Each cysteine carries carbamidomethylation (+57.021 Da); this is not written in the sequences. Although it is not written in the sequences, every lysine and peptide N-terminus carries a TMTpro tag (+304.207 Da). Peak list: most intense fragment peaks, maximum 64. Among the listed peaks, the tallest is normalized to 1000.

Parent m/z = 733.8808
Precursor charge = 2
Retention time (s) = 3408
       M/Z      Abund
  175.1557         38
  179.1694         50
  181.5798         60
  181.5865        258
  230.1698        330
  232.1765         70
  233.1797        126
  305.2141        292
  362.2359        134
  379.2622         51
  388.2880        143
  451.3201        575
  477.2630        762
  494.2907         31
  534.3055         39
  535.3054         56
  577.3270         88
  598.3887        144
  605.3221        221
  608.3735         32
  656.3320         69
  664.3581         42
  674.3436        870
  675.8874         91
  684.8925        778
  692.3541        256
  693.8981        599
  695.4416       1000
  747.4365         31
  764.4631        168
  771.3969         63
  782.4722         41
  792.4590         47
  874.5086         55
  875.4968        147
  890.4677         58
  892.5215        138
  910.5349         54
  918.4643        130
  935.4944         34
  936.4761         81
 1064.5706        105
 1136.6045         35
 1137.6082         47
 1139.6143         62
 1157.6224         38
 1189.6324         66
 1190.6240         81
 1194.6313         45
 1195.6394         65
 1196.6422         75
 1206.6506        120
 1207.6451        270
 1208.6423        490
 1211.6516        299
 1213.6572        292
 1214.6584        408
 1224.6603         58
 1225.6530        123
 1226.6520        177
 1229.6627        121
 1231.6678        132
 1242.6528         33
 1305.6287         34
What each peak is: intact tag 305.21, b1 362.24, y1 451.32, b2 477.26, a3 577.33, y2 598.39, b3 605.32, b4-H3PO4 674.34, precursor-H3PO4^2 684.89, y3 695.44, y4-H3PO4 764.46, b5-H3PO4 771.40, y5-H3PO4 892.52, b6-H3PO4 918.46
Plausible peptides:
1. GDQS[+79.9663]PFK (confident, 99%)
Elemental formula: C50[13C]14H102N11[15N]4O21P; Calculated mass: 1465.7463 Da; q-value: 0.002; Organism: Plasmodium falciparum; Residues the ladder does not order: none

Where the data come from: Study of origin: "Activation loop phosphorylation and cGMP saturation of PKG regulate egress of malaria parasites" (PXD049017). Material from Plasmodium falciparum 3D7 was analysed. The sample: strain: 3D7; material: schizonts; treatment: compound 2 for 2 h then washout for 15 min; extract: phosphopeptides (SMOAC TiO2 and Fe-NTA), high pH reversed-phase fraction; tmt mix: PKG-GFP control, pkg T695A and pkg T695E lines (rapamycin treated), 3 biological x 2 technical replicates; fraction: 4. Proteins were proteolysed with trypsin. Fragmentation by HCD; spectra measured on Orbitrap Eclipse.